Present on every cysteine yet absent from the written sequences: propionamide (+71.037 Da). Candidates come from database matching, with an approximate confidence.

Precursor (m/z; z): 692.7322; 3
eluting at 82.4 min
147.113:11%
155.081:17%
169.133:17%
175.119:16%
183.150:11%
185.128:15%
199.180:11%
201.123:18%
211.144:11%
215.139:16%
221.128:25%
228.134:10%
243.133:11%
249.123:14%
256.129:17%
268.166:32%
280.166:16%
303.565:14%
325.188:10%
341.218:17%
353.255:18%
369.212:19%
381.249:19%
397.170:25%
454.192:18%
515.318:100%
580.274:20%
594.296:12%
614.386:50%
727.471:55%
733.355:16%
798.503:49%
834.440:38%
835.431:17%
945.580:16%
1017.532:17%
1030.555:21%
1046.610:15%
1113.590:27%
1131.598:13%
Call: GPLIGPPSDPVTFAIVPTGIK
Chance of being right: 99%
Also possible: none close
Backbone bonds with an ion: 11 of 20 | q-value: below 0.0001 | From protein: Receptor-type tyrosine-protein phosphatase O (PTPRO, A0A3Q1LRQ3) | Residues: 514-534 | Protein's organism: Bos taurus | Observed mass: 2075.175 Da | Stretches of unproven order: G1-P2, G5-D9, P10-V11, P17-I20
What each peak is: y1 at 147.113 | b2 at 155.081 | int PL-28 at 183.150 | int AI at 185.128 | y4-17^2 at 201.123 | int PL at 211.144 | int TF-28 at 221.128 | int TF at 249.123 | int PTG at 256.129 | b3 at 268.166 | a4 at 353.255 | int PTGI at 369.212 | b4 at 381.249 | int PPSD at 397.170 | y5 at 515.318 | y6 at 614.386 | y7 at 727.471 | y8 at 798.503 | b9 at 834.440 | y9 at 945.580 | b11 at 1030.555 | y10 at 1046.610 | b12-18 at 1113.590 | b12 at 1131.598

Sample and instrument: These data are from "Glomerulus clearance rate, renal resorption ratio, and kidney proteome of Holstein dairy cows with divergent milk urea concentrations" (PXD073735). Organism of origin: Bos taurus. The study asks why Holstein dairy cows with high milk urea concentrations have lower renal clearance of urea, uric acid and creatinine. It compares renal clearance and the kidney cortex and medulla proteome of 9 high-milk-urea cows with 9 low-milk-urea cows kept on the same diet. Sample conditions: strain: German Holstein; material: kidney cortex and medulla; medium: total mixed ration, 15% crude protein. Digest: trypsin. Instrument for these spectra: Q Exactive HF.